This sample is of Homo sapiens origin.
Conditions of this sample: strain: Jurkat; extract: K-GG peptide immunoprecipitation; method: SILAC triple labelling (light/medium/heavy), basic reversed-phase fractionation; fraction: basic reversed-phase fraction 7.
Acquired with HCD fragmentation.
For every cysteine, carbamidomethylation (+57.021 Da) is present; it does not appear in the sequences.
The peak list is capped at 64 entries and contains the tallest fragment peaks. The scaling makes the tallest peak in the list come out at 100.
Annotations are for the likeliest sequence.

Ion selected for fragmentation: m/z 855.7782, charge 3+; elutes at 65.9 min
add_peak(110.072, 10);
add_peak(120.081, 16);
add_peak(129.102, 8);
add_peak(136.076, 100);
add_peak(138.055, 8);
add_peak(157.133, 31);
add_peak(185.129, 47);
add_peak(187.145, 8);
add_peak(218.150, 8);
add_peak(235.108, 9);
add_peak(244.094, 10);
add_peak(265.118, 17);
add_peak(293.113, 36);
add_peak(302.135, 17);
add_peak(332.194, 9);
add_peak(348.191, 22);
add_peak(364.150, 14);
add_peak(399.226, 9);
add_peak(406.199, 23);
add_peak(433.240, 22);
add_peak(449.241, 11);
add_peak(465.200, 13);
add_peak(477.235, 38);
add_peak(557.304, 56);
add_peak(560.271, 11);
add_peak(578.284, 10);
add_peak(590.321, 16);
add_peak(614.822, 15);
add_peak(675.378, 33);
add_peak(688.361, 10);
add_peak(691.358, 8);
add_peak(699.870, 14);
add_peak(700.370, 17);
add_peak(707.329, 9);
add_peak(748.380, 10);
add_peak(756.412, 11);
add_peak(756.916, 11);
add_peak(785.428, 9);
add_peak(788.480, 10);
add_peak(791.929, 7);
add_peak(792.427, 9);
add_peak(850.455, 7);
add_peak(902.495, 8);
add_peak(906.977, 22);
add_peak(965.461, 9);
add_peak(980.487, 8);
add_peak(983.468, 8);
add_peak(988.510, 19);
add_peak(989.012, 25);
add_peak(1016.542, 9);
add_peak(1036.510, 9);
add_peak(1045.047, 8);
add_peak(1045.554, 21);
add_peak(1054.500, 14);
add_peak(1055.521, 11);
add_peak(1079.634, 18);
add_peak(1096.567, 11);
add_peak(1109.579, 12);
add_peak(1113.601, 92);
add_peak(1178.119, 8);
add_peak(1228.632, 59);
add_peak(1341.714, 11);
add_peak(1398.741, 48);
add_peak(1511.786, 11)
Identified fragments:
  788.480 y7+
  1016.542 y9+
  1113.601 y10+
  557.304 y10++
  1228.632 y11+
  614.822 y11++
  1341.714 y12+
  1398.741 y13+
  699.870 y13++
  756.412 y14++
  791.929 y15++
  906.977 y17++
  988.510 y18++
  1045.047 y19++
  1109.579 y20++
  185.129 b2+
  348.191 b3+
  477.235 b4+
  590.321 b5+
  983.468 b8+
  1054.500 b9+
  1096.567 y10-NH3+
  691.358 y13-NH3++
  965.461 b8-H2O+
  1036.510 b9-H2O+
  157.133 a2+
  265.118 YT internal
  136.076 immonium Y
  700.370 y13++ isotope
  756.916 y14++ isotope
  792.427 y15++ isotope
  989.012 y18++ isotope
Candidates, best first:
#1 LAYELYTEALGIDPNNIKTN[Deamidated]AKL (moderate)
#2 LAYELYTEALGIDPN[Deamidated]NIKTNAKL (very low)
#3 LAYELYTEALGIDPNN[Deamidated]IKTNAKL (very low)
Same sequence; the site is what is uncertain.